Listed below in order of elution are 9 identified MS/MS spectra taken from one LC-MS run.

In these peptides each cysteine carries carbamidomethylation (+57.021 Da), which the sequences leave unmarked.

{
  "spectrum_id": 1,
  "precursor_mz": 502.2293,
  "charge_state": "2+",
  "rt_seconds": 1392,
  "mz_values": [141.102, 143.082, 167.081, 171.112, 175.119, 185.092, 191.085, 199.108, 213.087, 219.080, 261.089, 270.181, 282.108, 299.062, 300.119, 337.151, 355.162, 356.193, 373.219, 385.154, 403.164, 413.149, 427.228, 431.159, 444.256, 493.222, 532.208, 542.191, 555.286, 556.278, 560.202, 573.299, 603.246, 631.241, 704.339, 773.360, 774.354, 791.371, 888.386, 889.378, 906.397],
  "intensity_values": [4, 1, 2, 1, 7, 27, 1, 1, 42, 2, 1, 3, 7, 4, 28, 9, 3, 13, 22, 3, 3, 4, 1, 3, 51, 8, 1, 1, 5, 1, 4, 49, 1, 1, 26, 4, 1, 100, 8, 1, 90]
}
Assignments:
171.112  PT-CO internal
175.119  y1
185.092  a2
191.085  SM-CO internal
199.108  PT internal
213.087  b2
219.080  SM internal
261.089  ME internal
282.108  b3-H2O
300.119  b3
356.193  y3-NH3
373.219  y3
403.164  a4
413.149  b4-H2O
427.228  y4-NH3
431.159  b4
444.256  y4
493.222  p-H2O²⁺
532.208  a5
542.191  b5-H2O
555.286  y5-H2O
560.202  b5
573.299  y5
603.246  a6
631.241  b6
704.339  y6
773.360  y7-H2O
791.371  y7
888.386  y8-H2O
889.378  y8-NH3
906.397  y8
Call: PDSMEAPTR
How sure: 99%
Bond coverage: 7 of 8 | Protein's organism: Homo sapiens | Order taken from the database: P7-T8

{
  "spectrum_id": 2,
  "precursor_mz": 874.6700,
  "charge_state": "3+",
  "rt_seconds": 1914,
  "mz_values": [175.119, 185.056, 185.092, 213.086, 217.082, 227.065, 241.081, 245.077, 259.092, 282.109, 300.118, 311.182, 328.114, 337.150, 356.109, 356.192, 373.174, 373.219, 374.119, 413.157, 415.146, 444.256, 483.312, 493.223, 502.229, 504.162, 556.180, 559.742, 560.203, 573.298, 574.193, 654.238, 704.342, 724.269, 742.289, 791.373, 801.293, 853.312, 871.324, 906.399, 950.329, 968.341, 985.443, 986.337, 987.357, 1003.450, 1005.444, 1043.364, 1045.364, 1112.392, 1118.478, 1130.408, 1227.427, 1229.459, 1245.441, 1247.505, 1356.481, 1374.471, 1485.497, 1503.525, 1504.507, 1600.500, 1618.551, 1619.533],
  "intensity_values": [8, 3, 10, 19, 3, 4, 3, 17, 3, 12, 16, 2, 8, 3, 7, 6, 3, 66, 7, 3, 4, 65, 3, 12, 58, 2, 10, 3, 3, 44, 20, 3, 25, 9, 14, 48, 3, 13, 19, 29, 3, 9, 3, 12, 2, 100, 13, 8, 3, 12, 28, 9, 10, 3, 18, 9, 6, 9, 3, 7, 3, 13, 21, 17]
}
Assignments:
175.119  y1
185.092  DP-CO internal
213.086  DP internal
217.082  ED-CO internal
227.065  ED-H2O internal
241.081  EE-H2O internal
245.077  ED internal
259.092  EE internal
282.109  PDS-H2O internal
300.118  PDS internal
328.114  DPD internal
356.109  DEE-H2O internal
356.192  y3-NH3
373.219  y3
374.119  DEE internal
415.146  DPDS internal
444.256  y4
493.223  y9-H2O²⁺
502.229  y9²⁺
559.742  y10²⁺
560.203  PDSME internal
573.298  y5
704.342  y6
791.373  y7
801.293  b14-H2O²⁺
906.399  y8
985.443  y9-H2O
1003.450  y9
1118.478  y10
Call: CEERPAEDGSDEEDPDSMEAPTR
How sure: 90%
Bond coverage: 9 of 22 | Protein's organism: Homo sapiens | Order taken from the database: C1-E13, P21-T22

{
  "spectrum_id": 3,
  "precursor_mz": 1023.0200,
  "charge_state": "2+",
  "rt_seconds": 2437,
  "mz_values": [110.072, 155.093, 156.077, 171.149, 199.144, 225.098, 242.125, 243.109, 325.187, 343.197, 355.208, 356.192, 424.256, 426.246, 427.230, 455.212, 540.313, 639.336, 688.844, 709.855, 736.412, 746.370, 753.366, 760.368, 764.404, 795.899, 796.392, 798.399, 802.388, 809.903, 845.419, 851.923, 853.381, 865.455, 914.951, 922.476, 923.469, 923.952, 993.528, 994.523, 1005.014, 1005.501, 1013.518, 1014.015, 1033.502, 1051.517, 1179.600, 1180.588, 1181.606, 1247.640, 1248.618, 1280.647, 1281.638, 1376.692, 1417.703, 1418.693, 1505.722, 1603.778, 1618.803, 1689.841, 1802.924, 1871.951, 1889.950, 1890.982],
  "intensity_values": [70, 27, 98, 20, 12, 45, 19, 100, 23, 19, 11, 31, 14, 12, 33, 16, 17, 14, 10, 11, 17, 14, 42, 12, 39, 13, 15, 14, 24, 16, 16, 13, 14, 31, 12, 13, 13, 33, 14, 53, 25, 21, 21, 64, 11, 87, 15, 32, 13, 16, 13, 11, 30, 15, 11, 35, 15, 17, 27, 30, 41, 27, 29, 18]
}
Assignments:
110.072  immonium H
156.077  y1
171.149  a2
199.144  b2
225.098  y2-H2O
243.109  y2
325.187  b4-H2O
343.197  b4
356.192  y3
424.256  b5-H2O
427.230  y4
455.212  EPVE internal
540.313  y5
639.336  PVEELA internal
688.844  b14²⁺
709.855  y13²⁺
736.412  a8
753.366  b15²⁺
764.404  b8
798.399  y7
802.388  y15²⁺
809.903  b16²⁺
845.419  b17²⁺
851.923  y16²⁺
865.455  b9
914.951  y18-H2O²⁺
922.476  b10
923.952  y18²⁺
994.523  y9
1014.015  p-H2O²⁺
1033.502  b11-H2O
1051.517  b11
1180.588  y11
1247.640  b13
1281.638  y12
1376.692  b14
1418.693  y13
1505.722  b15
1603.778  y15
1618.803  b16
1689.841  b17
1802.924  b18
1871.951  b19-H2O
1889.950  b19
Call: VVGSVGQHTGEPVEELALSH
How sure: 99%
Bond coverage: 15 of 19 | Protein's organism: Homo sapiens | Order taken from the database: G3-S4, G6-Q7, P12-V13

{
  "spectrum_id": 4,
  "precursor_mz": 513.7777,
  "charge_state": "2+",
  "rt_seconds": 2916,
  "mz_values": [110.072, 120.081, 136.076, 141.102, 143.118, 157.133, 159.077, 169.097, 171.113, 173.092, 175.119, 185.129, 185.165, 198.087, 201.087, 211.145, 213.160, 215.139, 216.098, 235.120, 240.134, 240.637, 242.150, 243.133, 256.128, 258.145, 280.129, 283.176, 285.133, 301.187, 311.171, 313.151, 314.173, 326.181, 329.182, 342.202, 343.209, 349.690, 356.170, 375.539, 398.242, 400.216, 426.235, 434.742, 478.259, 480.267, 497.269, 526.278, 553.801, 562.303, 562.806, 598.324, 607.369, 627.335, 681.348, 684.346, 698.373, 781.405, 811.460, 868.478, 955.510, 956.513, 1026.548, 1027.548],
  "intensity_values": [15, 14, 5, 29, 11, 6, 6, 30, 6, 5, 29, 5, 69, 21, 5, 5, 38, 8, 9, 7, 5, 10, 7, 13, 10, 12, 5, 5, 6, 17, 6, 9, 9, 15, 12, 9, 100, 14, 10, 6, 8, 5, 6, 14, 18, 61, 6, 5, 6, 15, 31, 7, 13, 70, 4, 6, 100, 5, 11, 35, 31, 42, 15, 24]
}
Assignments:
110.072  immonium H
120.081  immonium F
141.102  PA-CO internal
143.118  GL-CO internal
157.133  LA-CO internal
159.077  b2
169.097  PA internal
171.113  GL internal
175.119  y1
185.129  LA internal
198.087  b3-H2O
216.098  b3
235.120  HP internal
240.134  SGL-H2O internal
242.150  GLA internal
258.145  SGL internal
285.133  FH internal
301.187  a4
311.171  b4-H2O
314.173  y5²⁺
326.181  y3-NH3
329.182  b4
343.209  y3
349.690  y6²⁺
356.170  AFH internal
400.216  b5
434.742  y8²⁺
478.259  y9²⁺
480.267  y4
627.335  y5
681.348  y6-NH3
684.346  b7
698.373  y6
781.405  b8
811.460  y7
868.478  y8
955.510  y9
1026.548  p
Call: ASGLAFHPAR
How sure: 99%
Bond coverage: 9 of 9 | Protein's organism: Homo sapiens | Order taken from the database: none

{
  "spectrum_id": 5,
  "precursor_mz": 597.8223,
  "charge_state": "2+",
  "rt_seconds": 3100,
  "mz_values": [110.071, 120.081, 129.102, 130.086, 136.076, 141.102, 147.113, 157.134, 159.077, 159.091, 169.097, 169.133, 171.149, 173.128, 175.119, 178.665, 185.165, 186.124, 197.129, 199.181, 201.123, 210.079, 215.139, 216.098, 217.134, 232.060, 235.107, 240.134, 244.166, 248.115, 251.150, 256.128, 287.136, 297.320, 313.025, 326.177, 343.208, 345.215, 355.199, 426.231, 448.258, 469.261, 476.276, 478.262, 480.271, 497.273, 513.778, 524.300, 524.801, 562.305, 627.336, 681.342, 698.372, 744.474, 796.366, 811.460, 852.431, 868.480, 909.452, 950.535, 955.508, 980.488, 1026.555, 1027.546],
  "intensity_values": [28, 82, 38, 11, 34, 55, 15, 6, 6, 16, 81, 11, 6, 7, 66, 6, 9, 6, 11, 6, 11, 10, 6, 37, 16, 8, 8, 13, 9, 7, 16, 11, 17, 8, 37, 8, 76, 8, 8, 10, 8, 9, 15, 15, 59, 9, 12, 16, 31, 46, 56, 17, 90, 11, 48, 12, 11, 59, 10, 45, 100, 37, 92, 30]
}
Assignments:
110.071  immonium H
120.081  immonium F
141.102  a2
159.077  AS internal
169.097  b2
175.119  y1
216.098  ASG internal
240.134  b3
256.128  PAS internal
343.208  y3
426.231  y8-NH3²⁺
478.262  y9²⁺
480.271  y4
497.273  b6
513.778  y10²⁺
562.305  y11²⁺
627.336  y5
681.342  y6-NH3
698.372  y6
811.460  y7
852.431  b9
868.480  y8
955.508  y9
1026.555  y10
Call: APASGLAFHPAR
How sure: 99%
Bond coverage: 10 of 11 | Protein's organism: Homo sapiens | Order taken from the database: P10-A11

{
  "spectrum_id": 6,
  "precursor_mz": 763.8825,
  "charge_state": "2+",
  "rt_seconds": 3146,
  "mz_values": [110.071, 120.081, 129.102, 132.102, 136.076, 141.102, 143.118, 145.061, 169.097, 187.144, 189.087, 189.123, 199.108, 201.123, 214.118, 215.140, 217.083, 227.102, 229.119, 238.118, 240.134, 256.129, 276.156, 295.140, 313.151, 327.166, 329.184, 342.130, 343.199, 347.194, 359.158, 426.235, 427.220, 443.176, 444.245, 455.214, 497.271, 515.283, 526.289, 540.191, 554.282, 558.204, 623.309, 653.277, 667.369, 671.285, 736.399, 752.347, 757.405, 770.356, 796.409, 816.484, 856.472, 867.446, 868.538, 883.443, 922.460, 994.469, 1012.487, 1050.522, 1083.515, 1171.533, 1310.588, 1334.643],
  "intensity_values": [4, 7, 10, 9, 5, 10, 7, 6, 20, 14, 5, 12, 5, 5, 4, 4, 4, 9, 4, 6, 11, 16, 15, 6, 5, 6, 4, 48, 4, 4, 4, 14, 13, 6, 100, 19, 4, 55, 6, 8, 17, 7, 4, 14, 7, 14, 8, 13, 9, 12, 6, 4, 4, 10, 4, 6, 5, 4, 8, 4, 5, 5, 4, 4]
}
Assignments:
132.102  y1
141.102  AP-CO internal
145.061  SG internal
169.097  AP internal
189.087  a2
189.123  y2
199.108  TP internal
201.123  DI-CO internal
217.083  b2
227.102  PE internal
229.119  DI internal
238.118  PAS-H2O internal
240.134  APA internal
256.129  PAS internal
276.156  y3
313.151  PASG internal
327.166  APAS internal
329.184  y4-H2O
342.130  PED internal
347.194  y4
426.235  y5-H2O
443.176  b4
444.245  y5
455.214  PEDI internal
497.271  y6-H2O
515.283  y6
540.191  b5-H2O
554.282  PEDIV internal
558.204  b5
653.277  b6-H2O
667.369  PEDIVL internal
671.285  b6
752.347  b7-H2O
757.405  y8
770.356  b7
856.472  y9
883.443  b8
994.469  b9-H2O
1012.487  b9
1083.515  b10
Call: DTPEDIVLEAPASGL
How sure: 99%
Bond coverage: 12 of 14 | Protein's organism: Homo sapiens | Order taken from the database: D1-T2, P3-E4

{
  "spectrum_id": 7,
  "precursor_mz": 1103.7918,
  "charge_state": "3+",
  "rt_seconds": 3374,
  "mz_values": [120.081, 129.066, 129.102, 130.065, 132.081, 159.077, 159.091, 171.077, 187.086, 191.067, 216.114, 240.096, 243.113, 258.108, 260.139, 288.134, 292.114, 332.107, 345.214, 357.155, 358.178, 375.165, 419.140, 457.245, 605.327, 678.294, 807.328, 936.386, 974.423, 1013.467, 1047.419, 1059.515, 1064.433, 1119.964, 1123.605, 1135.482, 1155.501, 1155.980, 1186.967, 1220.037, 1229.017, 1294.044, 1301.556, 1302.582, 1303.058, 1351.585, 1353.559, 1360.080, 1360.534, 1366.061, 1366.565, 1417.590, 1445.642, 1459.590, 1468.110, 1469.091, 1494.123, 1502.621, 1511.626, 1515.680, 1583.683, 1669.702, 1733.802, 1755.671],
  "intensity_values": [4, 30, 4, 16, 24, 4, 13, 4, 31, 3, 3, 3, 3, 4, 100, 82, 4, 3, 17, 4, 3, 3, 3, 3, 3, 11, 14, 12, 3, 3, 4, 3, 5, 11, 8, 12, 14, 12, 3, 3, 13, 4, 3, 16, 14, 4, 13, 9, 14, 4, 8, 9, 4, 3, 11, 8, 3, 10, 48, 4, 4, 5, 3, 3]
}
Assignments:
120.081  immonium F
129.066  AG internal
159.077  TG internal
159.091  immonium W
191.067  y2
240.096  QE-H2O internal
258.108  QE internal
260.139  a2
288.134  b2
292.114  y3
332.107  TDD internal
357.155  b3-H2O
375.165  b3
419.140  STDD internal
678.294  y6
807.328  y7
936.386  y8
1047.419  y9-NH3
1064.433  y9
1119.964  y20²⁺
1135.482  y10
1155.501  y21²⁺
1220.037  y22-H2O²⁺
1229.017  y22²⁺
1294.044  y23-NH3²⁺
1353.559  y12
1360.080  y24²⁺
1417.590  y25²⁺
1459.590  y26-NH3²⁺
1468.110  y26²⁺
1502.621  y27-H2O²⁺
1511.626  y27²⁺
Call: TWSTDDFFAGLREEGEDSMAQEEKEETGD
How sure: 99%
Bond coverage: 15 of 28 | Protein's organism: Homo sapiens | Order taken from the database: T1-W2, D6-F7, G10-D17, S18-M19, K24-E26, G28-D29

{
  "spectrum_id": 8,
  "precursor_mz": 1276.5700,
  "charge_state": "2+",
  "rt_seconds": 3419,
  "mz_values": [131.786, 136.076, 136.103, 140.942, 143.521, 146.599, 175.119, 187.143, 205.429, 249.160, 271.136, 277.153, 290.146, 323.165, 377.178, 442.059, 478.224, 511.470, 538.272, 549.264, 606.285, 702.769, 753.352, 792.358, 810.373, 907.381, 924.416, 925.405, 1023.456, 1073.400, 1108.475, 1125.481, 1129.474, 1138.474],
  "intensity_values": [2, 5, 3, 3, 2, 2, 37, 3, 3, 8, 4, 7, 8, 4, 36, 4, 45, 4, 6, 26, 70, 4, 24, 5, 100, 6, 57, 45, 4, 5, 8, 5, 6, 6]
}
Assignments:
136.076  immonium Y
175.119  y1
249.160  IY-CO internal
277.153  IY internal
290.146  y2
377.178  y3
478.224  y4
549.264  y5
606.285  y6
753.352  y7
792.358  y8-H2O
810.373  y8
907.381  y9-NH3
924.416  y9
Call: (ac)-ACGSSEGTIYLFNWNGFGATSDR
How sure: 90%
Bond coverage: 9 of 22 | Protein's organism: Homo sapiens | Order taken from the database: A1-W14

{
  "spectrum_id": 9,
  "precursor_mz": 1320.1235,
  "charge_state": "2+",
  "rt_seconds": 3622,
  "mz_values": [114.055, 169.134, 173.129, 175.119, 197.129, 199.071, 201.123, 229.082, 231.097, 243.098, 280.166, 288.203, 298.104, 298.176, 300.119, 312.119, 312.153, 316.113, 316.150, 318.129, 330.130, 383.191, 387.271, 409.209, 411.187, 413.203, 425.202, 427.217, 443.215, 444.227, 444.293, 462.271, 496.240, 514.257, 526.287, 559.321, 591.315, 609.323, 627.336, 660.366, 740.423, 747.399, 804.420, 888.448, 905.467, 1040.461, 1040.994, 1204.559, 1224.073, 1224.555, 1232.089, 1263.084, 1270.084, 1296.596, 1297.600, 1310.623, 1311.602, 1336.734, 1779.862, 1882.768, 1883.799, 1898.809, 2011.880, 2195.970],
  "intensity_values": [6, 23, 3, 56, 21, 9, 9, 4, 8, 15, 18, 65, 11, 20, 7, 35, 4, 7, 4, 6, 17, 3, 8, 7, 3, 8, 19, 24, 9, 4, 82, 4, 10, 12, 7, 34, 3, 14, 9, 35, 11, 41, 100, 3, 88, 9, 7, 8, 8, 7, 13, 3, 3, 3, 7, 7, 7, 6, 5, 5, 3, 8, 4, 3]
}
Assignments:
169.134  VP-CO internal
173.129  SI-CO internal
175.119  y1
197.129  VP internal
199.071  b2-H2O
201.123  SI internal
231.097  TE internal
280.166  PVT-H2O internal
288.203  y2
298.176  PVT internal
300.119  TES-H2O internal
312.153  b3-H2O
316.150  SID internal
318.129  TES internal
387.271  y3
427.217  PVTE internal
444.293  y4
559.321  y5
627.336  PVTESL internal
660.366  y6
747.399  y7
804.420  y8
888.448  y9-NH3
905.467  y9
1311.602  p-NH3²⁺
Call: ESIDCMVPVTESLLCTGSTDGVIR
How sure: 90%
Bond coverage: 9 of 23 | Protein's organism: Homo sapiens | Order taken from the database: E1-C15

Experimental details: Source organism: Homo sapiens. The fragmentation method was HCD.